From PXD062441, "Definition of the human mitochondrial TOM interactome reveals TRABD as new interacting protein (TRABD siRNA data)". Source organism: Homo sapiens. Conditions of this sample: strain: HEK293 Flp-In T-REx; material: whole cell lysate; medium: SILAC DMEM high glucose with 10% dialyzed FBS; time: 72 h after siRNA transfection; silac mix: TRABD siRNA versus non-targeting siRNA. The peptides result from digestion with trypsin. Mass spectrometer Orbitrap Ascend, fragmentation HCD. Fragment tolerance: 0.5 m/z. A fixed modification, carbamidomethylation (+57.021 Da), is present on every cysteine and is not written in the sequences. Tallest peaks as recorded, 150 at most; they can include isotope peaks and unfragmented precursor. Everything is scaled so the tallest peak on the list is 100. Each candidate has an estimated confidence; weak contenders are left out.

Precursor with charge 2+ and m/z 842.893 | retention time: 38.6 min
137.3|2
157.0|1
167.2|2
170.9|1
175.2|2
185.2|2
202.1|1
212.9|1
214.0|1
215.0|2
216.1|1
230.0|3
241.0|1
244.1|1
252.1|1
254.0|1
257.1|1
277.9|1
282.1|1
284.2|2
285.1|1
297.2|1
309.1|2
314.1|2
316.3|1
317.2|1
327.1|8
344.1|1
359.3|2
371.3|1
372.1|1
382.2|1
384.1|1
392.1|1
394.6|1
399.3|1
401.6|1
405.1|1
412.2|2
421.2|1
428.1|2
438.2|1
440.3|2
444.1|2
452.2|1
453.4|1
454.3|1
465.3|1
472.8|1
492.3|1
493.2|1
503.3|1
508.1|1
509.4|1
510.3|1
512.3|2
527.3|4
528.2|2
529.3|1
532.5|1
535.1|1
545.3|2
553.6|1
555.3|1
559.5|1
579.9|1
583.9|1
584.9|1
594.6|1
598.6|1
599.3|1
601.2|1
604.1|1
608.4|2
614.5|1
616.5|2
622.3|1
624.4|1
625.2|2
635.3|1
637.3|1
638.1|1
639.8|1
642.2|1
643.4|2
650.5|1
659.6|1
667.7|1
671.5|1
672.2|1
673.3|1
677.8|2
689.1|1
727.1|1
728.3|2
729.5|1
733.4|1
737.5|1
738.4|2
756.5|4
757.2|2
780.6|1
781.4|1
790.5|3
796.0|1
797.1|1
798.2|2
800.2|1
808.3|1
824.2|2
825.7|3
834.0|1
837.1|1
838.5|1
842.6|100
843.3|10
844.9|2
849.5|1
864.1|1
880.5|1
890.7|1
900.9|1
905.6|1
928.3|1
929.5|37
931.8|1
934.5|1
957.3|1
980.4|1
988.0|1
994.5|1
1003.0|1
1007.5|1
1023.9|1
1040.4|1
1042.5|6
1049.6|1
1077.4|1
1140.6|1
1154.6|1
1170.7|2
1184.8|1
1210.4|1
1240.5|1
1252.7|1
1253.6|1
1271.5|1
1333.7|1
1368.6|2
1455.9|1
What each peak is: [(929.5, "y8+"), (327.1, "y2-H2O+"), (1042.5, "y9+"), (756.5, "b7+"), (230.0, "b2+"), (1368.6, "y12+"), (738.4, "b7-H2O+"), (444.1, "y3+"), (185.2, "y1+"), (643.4, "b6+"), (625.2, "b6-H2O+"), (317.2, "b3+"), (934.5, "b9-H2O+"), (733.4, "y6+"), (202.1, "a2+")]
Peptide: NDSPTQIPVSSDVCR[+10.0083]
Estimated confidence: almost certain, 99%
Not ruled out: none found
Monoisotopic mass: 1683.7762 Da
Intensity explained: 22%
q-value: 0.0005
Residues whose order the peaks leave open: N1-D2, P4-Q6, P8-V9, S10-D12, V13-C14